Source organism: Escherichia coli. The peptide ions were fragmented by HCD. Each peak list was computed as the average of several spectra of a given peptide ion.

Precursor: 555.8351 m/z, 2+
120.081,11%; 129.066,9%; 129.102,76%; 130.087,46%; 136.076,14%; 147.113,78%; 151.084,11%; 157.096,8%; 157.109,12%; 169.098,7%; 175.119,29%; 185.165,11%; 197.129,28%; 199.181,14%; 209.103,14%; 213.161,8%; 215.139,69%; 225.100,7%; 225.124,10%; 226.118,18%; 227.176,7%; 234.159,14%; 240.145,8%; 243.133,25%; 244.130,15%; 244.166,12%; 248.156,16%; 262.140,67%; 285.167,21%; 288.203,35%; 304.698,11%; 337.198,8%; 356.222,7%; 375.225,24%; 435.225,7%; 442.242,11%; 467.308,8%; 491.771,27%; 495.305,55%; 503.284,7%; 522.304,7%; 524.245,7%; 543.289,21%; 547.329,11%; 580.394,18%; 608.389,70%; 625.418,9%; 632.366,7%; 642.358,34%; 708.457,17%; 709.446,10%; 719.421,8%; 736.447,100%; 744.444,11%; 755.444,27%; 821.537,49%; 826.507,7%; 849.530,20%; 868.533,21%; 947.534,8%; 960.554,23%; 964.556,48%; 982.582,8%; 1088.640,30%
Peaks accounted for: 147.113 y1, 262.140 y2, 375.225 y3, 503.284 y4, 826.507 y7, 285.167 b2, 495.305 b4, 248.156 b4++, 608.389 b5, 304.698 b5++, 736.447 b6, 849.530 b7, 964.556 b8, 129.102 y1-H2O, 130.087 y1-NH3, 244.130 y2-H2O, 356.222 y6-H2O++, 719.421 b6-NH3, 947.534 b8-NH3, 467.308 a4, 580.394 a5, 708.457 a6, 821.537 a7, 199.181 internal LL-CO, 226.118 internal QP, 227.176 internal LL
Suggested sequence: RQPLLQIDK
Match probability: 99%
Formula: C49H87N15O14
Share of listed intensity explained: 57%
Cleavages seen: 6 of 8